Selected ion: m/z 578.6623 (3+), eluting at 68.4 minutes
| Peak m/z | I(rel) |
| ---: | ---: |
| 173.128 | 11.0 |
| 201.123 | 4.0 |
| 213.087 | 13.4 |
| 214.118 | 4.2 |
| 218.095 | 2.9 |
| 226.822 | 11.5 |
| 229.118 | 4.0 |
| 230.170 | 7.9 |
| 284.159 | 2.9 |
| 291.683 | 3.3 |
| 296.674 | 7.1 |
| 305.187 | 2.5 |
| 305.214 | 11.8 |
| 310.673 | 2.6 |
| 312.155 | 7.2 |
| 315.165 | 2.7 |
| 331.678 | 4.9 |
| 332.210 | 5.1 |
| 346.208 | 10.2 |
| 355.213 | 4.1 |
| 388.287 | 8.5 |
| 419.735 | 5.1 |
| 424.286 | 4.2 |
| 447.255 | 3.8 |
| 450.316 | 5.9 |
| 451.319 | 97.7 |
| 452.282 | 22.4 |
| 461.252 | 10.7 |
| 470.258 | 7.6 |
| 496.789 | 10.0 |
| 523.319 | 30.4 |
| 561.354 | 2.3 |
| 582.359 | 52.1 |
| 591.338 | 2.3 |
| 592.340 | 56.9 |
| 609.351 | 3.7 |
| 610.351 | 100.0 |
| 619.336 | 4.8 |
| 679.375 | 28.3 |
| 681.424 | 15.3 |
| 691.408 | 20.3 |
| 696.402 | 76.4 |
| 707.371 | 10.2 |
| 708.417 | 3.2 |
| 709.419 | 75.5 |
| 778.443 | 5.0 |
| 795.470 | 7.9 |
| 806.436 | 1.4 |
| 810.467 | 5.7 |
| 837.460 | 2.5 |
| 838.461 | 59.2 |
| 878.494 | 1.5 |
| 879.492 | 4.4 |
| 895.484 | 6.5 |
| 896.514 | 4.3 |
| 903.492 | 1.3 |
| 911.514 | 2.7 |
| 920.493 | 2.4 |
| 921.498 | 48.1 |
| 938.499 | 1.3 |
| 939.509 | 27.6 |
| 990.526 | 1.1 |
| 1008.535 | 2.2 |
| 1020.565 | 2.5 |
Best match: [+304.2071]-FASVETVNMK[+304.2071] (confident, 99%)
Modifications: a TMTpro tag on the N-terminus and a TMTpro tag on K10
Elemental formula: C65[13C]14H130N14[15N]4O22S
Calculated monoisotopic mass: 1732.9679 Da
Intensity explained: 82%
Backbone bonds with an ion: 9 of 9
From protein: Type II secretion system protein GspH (Bd1590, Q6MMN6)
Residues: 127-136
Order not shown by the fragments: none
Labelled peaks: 451.319 is y1; 582.359 is y2; 291.683 is y2^2; 696.402 is y3; 795.470 is y4; 896.514 is y5; 452.282 is b1; 523.319 is b2; 610.351 is b3; 709.419 is b4; 838.461 is b5; 939.509 is b6; 679.375 is y3-NH3; 778.443 is y4-NH3; 879.492 is y5-NH3; 1008.535 is y6-NH3; 592.340 is b3-H2O; 691.408 is b4-H2O; 921.498 is b6-H2O; 1020.565 is b7-H2O; 424.286 is a1; 681.424 is a4; 810.467 is a5; 911.514 is a6; 173.128 is TV-CO internal; 201.123 is TV internal; 214.118 is VN internal; 229.118 is VE internal; 315.165 is TVN internal; 305.214 is intact tag

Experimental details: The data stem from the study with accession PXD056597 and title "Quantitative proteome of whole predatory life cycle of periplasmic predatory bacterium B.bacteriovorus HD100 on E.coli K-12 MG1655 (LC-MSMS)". The sample originates from Bdellovibrio bacteriovorus HD100. Experimental condition: strain: HD100 and K-12 MG1655; material: cell pellet; genotype: wild type; medium: Ca/HEPES buffer. The proteins underwent trypsin digestion. MS used: Orbitrap Fusion Lumos.